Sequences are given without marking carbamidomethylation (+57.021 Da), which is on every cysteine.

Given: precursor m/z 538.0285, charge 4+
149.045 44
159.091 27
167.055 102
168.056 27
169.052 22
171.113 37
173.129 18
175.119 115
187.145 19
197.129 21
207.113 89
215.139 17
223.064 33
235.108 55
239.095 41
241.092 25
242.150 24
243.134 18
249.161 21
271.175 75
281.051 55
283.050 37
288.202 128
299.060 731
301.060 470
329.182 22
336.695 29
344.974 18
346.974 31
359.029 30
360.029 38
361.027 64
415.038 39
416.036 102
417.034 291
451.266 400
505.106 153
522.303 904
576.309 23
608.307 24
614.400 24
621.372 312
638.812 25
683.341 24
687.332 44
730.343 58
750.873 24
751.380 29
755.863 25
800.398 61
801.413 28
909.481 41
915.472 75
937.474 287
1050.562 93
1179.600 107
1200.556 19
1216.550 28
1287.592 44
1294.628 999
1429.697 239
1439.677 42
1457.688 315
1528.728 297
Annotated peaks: b12 1294.628 | y4 522.303 | y3 451.266 | b13 1457.688 | y5 621.372 | b14 1528.728 | b9 937.474 | a13 1429.697 | y2 288.202 | y1 175.119 | b11 1179.600 | b10 1050.562 | internal YA-CO 207.113 | y2-NH3 271.175 | internal YA 235.108 | b7 687.332 | b13-H2O 1439.677 | a9 909.481 | internal GL 171.113 | b14-H2O 2+ 755.863 | b12-H2O 2+ 638.812 | b3 242.150 | b4 329.182 | internal IE 243.134 | internal IE-CO 215.139
Suggested sequence: AGLSKDDLHIEDYAVAYLR - 0.99
Modifications: none | Elemental formula: C96H149N25O31 | Precursor error: -0.1 ppm | Intensity explained: 61% | Cleavages seen: 13 of 18 | Taxon: Pseudomonas aeruginosa | Measured neutral mass: 2148.085 Da | Order taken from the database: A1-L3, K5-D7, L8-H9

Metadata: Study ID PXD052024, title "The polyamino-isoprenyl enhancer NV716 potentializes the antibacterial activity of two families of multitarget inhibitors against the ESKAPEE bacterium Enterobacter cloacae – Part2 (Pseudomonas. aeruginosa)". The biological material was derived from Pseudomonas aeruginosa BWHPSA046. Conditions of this sample: strain: PAO1; material: total cell lysate; extract: streptavidin enrichment of desthiobiotin-clicked proteins. Enzymatic digestion was performed using trypsin. The instrument used was Q Exactive Plus. Fragment m/z values are singly charged equivalents where a charge could be assigned, and as recorded otherwise.